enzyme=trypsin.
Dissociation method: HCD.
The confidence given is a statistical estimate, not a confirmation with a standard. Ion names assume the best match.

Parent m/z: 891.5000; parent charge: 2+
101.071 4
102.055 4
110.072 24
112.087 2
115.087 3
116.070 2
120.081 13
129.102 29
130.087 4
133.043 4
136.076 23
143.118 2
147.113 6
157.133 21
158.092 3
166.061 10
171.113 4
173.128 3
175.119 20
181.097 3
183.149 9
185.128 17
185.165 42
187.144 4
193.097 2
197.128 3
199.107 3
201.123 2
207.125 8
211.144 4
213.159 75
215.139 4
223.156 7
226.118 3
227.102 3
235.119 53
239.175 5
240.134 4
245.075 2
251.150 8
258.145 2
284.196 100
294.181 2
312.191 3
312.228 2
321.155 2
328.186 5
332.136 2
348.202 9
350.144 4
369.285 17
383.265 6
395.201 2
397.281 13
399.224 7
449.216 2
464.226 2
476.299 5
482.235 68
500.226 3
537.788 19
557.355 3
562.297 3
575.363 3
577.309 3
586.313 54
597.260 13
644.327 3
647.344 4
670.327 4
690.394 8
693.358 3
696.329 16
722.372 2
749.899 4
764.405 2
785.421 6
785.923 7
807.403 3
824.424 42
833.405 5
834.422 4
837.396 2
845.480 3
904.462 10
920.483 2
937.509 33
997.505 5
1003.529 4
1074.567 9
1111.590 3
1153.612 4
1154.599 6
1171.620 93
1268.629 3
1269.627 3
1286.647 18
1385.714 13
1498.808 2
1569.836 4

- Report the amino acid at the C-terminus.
  R (arginine).

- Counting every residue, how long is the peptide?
  The peptide has 16 residues.

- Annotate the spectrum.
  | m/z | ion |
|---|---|
| 175.119 | y1 |
| 395.201 | y3 |
| 482.235 | y4 |
| 597.260 | y5 |
| 696.329 | y6 |
| 824.424 | y7 |
| 937.509 | y8 |
| 1074.567 | y9 |
| 537.788 | y9²⁺ |
| 1171.620 | y10 |
| 586.313 | y10²⁺ |
| 1286.647 | y11 |
| 1385.714 | y12 |
| 693.358 | y12²⁺ |
| 1498.808 | y13 |
| 749.899 | y13²⁺ |
| 1569.836 | y14 |
| 785.421 | y14²⁺ |
| 213.159 | b2 |
| 284.196 | b3 |
| 397.281 | b4 |
| 845.480 | b8 |
| 158.092 | y1-NH3 |
| 321.155 | y2-NH3 |
| 464.226 | y4-H2O |
| 807.403 | y7-NH3 |
| 920.483 | y8-NH3 |
| 1153.612 | y10-H2O |
| 1154.599 | y10-NH3 |
| 577.309 | y10-H2O²⁺ |
| 1268.629 | y11-H2O |
| 1269.627 | y11-NH3 |
| 185.165 | a2 |
| 369.285 | a4 |
| 143.118 | internal VA-CO |
| 157.133 | internal AI-CO |
| 171.113 | internal VA |
| 185.128 | internal AI |
| 207.125 | internal PH-CO |
| 223.156 | internal HI-CO |
| 235.119 | internal PH |
| 251.150 | internal HI |
| 328.186 | internal IVD |
| 348.202 | internal PHI |
| 350.144 | internal DPH |
| 383.265 | internal VAIV |
| 399.224 | internal AIVD |
| 449.216 | internal VDPH |
| 476.299 | internal PHIK |
| 575.363 | internal PHIKV |
| 690.394 | internal PHIKVD |
| 110.072 | imm H |
| 112.087 | imm R-NH3 |
| 136.076 | imm Y |
| 785.923 | y14²⁺ isotope |

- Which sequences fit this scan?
  LVAIVDPHIKVDSGYR
Match confidence: confident, 99%

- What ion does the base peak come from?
  Identity of m/z 284.196: b3 - the first 3 residues (LVA), charge 1+.